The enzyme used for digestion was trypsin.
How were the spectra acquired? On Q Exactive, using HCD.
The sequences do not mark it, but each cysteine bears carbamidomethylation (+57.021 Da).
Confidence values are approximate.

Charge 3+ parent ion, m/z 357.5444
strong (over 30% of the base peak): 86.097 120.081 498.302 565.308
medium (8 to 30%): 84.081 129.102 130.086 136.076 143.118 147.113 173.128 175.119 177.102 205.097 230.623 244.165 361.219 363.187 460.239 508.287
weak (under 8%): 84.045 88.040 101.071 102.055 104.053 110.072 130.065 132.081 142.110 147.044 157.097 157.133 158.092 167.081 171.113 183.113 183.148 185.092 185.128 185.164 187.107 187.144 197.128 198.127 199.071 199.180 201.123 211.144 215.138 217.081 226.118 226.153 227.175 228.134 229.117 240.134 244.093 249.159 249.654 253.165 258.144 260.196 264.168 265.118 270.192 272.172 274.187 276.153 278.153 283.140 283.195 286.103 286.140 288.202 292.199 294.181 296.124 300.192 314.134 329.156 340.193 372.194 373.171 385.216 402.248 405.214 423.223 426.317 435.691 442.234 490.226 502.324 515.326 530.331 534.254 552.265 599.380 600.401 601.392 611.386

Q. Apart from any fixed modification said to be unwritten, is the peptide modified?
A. None to report.

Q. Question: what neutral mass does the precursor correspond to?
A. Multiplying (m/z − 1.00728) by 3 gives a neutral mass of 1069.611 Da.

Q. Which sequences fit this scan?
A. LRLDLPSEK (99%)

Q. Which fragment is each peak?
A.
  86.097 imm. L/I
  498.302 b4
  129.102 y1-H2O
  460.239 y4
  147.113 y1
  230.623 y4²⁺
  84.081 imm. K-NH3
  363.187 y3
  130.086 y1-NH3
  611.386 b5
  84.045 imm. E-H2O
  249.654 b4²⁺
  258.144 y2-H2O
  253.165 b2-NH3
  102.055 imm. E
  296.124 int PSE-H2O
  270.192 b2
  88.040 imm. D
  276.153 y2
  314.134 int PSE
  385.216 int RLD